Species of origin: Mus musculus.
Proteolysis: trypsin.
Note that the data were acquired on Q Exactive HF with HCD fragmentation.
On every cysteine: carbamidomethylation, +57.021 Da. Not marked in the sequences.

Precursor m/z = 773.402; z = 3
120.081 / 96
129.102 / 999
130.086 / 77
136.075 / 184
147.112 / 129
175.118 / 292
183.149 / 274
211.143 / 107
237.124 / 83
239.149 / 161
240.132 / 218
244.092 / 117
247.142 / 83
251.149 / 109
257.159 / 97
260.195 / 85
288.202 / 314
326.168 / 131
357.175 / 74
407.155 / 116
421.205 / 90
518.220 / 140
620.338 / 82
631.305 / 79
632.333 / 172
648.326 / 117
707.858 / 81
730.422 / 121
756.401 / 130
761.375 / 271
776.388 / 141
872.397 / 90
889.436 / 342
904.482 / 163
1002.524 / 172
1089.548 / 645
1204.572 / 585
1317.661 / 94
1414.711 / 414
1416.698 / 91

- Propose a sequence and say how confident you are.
  KYENIQKPLN[+0.9840]SIQENTELR [0.99]

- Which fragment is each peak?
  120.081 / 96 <?>
129.102 / 999 <?>
130.086 / 77 <?>
136.075 / 184 <Imm-Y>
147.112 / 129 <?>
175.118 / 292 <y1>
183.149 / 274 <int PL-CO>
211.143 / 107 <int PL>
237.124 / 83 <?>
239.149 / 161 <?>
240.132 / 218 <?>
244.092 / 117 <int EN>
247.142 / 83 <?>
251.149 / 109 <?>
257.159 / 97 <int QK>
260.195 / 85 <?>
288.202 / 314 <y2>
326.168 / 131 <int PLN[+0.9840]>
357.175 / 74 <int ENI>
407.155 / 116 <int YEN>
421.205 / 90 <b3>
518.220 / 140 <b4-NH3>
620.338 / 82 <a5>
631.305 / 79 <b5-NH3>
632.333 / 172 <y5>
648.326 / 117 <b5>
707.858 / 81 <y12^2>
730.422 / 121 <?>
756.401 / 130 <?>
761.375 / 271 <y6>
776.388 / 141 <b6>
872.397 / 90 <y7-NH3>
889.436 / 342 <y7>
904.482 / 163 <b7>
1002.524 / 172 <y8>
1089.548 / 645 <y9>
1204.572 / 585 <y10>
1317.661 / 94 <y11>
1414.711 / 414 <y12>
1416.698 / 91 <?>

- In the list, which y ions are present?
  y1, y2, y5, y6, y7, y8, y9, y10, y11 and y12.